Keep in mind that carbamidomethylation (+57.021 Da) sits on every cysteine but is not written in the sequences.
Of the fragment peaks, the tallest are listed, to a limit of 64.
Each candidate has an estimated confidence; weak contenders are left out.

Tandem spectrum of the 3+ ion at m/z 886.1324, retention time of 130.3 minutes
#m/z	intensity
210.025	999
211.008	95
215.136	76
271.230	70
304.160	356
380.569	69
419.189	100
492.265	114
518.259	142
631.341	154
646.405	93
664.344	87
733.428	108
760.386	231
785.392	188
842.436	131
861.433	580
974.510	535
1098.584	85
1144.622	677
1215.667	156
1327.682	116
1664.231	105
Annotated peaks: 304.16: y2, 419.19: y3, 518.26: y4, 631.34: y5, 646.41: b6, 664.34: b12 2+, 733.43: b7, 760.39: y6, 785.39: b15 2+, 861.43: y7, 974.51: y8, 1144.62: y10, 1215.67: y11, 1327.68: b12
Proposed peptides:
- LKGPHISPGYYNNAGLLTELVDER | secure
Calculated monoisotopic mass: 2655.3657 Da; Mass error: +3.7 ppm; Intensity explained: 67%; Backbone bonds with an ion: 13 of 23; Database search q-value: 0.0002; Order not shown by the fragments: L1-I6, P8-N12, E23-R24

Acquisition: Species listed for the study: Leishmania tarentolae and Trypanosoma cruzi cruzi. Digestion protease: trypsin. MS/MS acquired on Q Exactive.